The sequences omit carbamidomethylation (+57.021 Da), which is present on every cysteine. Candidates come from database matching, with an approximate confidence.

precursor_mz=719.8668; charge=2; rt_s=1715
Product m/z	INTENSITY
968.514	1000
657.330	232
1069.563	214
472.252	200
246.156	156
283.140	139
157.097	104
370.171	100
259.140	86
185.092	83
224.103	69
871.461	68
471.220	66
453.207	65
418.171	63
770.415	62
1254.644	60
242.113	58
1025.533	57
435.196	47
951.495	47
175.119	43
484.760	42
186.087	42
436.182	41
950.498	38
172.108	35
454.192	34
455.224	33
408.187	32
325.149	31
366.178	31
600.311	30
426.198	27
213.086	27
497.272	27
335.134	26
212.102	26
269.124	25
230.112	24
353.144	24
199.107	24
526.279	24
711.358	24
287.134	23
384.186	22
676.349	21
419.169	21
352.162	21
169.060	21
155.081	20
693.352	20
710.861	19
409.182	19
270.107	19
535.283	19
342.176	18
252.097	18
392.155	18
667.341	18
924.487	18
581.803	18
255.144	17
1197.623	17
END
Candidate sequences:
1. SPGQTPTLGQPEAR (99%)
Chemical formula: C60H99N19O22
Monoisotopic mass: 1437.7212 Da
Backbone bonds with an ion: 12 of 13
Measured neutral mass: 1437.719 Da
Order not fixed by the main ion series: P11-E12
Peak assignments: 968.51 -> y_9; 657.33 -> y_6; 1069.56 -> y_10; 472.25 -> y_4; 246.16 -> y_2; 283.14 -> internal-PGQ; 157.10 -> a_2; 370.17 -> b_4; 185.09 -> b_2; 224.10 -> b_3-H2O; 871.46 -> y_8; 471.22 -> b_5; 453.21 -> b_5-H2O; 770.42 -> y_7; 1254.64 -> y_12; 242.11 -> b_3; 951.50 -> y_9-NH3; 175.12 -> y_1; 484.76 -> y_9++; 186.09 -> internal-GQ; 950.50 -> y_9-H2O; 454.19 -> b_5-NH3; 455.22 -> y_4-NH3; 600.31 -> y_5; 426.20 -> internal-QPEA; 497.27 -> internal-PTLGQ; 212.10 -> internal-QT-H2O; 269.12 -> internal-GQT-H2O; 230.11 -> internal-QT; 353.14 -> b_4-NH3; 199.11 -> internal-TP; 526.28 -> y_10-H2O++; 711.36 -> precursor-NH3++; 287.13 -> internal-GQT; 384.19 -> internal-PGQT; 676.35 -> y_13++; 352.16 -> b_4-H2O; 155.08 -> internal-PG; 710.86 -> precursor-H2O++; 535.28 -> y_10++; 342.18 -> a_4; 667.34 -> y_13-H2O++; 1197.62 -> y_11

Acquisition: Sample source (organism): Homo sapiens. Fragmentation method: HCD.